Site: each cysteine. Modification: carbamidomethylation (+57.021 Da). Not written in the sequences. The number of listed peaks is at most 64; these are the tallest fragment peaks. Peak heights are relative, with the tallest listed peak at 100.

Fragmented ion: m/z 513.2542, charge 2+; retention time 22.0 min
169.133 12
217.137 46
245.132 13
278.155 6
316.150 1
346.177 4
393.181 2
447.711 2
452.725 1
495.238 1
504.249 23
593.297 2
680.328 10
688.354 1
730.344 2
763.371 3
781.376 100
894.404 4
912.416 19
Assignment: IMTSTVDMK
Confidence: confident
Molecular formula: C42H76N10O15S2
Calculated mass: 1024.4933 Da
Mass error: +0.5 ppm
Observed mass: 1024.494 Da
Residues the ladder does not order: T5-V6, M8-K9
Peak annotations:
169.133 12 none
217.137 46 a2+
245.132 13 b2+
278.155 6 y2+
316.150 1 int(TVD)
346.177 4 b3+
393.181 2 y3+
447.711 2 y8-H2O++
452.725 1 none
495.238 1 none
504.249 23 precursor-H2O++
593.297 2 y5+
680.328 10 y6+
688.354 1 none
730.344 2 b7-H2O+
763.371 3 y7-H2O+
781.376 100 y7+
894.404 4 y8-H2O+
912.416 19 y8+

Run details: In terms of species, the sample is from Actinidia chinensis. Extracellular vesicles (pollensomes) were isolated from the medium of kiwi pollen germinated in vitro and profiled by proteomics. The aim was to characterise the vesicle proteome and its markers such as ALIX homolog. The sample: material: extracellular vesicles from pollen; treatment: germinated pollen; medium: germination medium (10% sucrose, boric acid, calcium nitrate). Digestion protease: trypsin. Run on TripleTOF 6600.